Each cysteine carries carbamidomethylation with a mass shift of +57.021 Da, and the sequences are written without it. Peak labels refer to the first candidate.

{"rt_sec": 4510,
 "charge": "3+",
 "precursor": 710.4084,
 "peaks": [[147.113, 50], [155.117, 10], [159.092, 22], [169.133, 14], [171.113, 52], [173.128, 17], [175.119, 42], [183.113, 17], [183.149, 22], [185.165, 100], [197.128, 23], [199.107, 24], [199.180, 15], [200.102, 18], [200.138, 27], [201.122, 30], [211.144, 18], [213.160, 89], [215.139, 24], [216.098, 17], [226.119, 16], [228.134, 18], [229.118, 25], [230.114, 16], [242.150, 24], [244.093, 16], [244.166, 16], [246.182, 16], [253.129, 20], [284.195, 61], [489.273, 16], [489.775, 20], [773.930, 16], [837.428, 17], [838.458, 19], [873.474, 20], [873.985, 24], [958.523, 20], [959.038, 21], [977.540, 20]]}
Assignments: 147.11 -> y1, 185.17 -> a2, 213.16 -> b2, 242.15 -> int. AVA, 246.18 -> y2, 284.20 -> b3, 773.93 -> y14++, 873.47 -> b9, 958.52 -> y18++
Assignment: LVAVAQSGFPLRVESINTVK selected as M+1
Conf.: 40%
Other candidates: LVAVAQ(deam)SGFPLRVESINTVK (25%); LVAVAQSGFPLRVESIN(deam)TVK (15%); other (20%)

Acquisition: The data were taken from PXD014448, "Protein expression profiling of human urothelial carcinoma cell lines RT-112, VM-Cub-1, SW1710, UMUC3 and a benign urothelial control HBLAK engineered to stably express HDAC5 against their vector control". The sample under study is from Homo sapiens. Recorded for this sample: strain: SW1710; material: cultured cells; genotype: empty vector control; health: urothelial carcinoma; medium: DMEM GlutaMAX with 10% fetal calf serum. Digest: trypsin. The spectra come from Q Exactive, and fragmentation was by HCD.